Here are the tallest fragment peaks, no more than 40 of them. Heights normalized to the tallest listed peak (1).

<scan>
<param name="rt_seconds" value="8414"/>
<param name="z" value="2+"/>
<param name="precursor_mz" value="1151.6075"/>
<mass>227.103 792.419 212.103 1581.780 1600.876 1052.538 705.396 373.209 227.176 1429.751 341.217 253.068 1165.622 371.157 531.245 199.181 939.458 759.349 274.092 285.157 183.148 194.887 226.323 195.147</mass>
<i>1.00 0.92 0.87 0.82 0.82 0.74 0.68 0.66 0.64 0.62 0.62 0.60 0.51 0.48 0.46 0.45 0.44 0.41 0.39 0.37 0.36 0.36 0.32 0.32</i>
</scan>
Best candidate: LLNPEIEAEQILM(ox)SPNSFIK
Certainty: 90%
Alternative assignments: -
Theoretical neutral mass: 2301.1926 Da | Explained intensity: 36% | Bond coverage: 7 of 19 | Protein: Nuclear pore membrane glycoprotein 210 (Nup210, Q9QY81) | Stretches of unproven order: P4-Q10, P15-K20
Interpreted peaks: 199.18 a2 | 227.18 b2 | 341.22 b3 | 705.40 y6 | 792.42 y7 | 939.46 y8 | 1052.54 y9 | 1165.62 y10

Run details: This sample is of Mus musculus origin. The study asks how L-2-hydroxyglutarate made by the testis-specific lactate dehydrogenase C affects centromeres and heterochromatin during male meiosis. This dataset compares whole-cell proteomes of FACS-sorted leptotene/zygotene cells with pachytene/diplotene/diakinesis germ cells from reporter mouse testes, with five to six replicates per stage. The digest was prepared with trypsin. The mass spectrometer used was Q Exactive Plus, with HCD as the fragmentation method.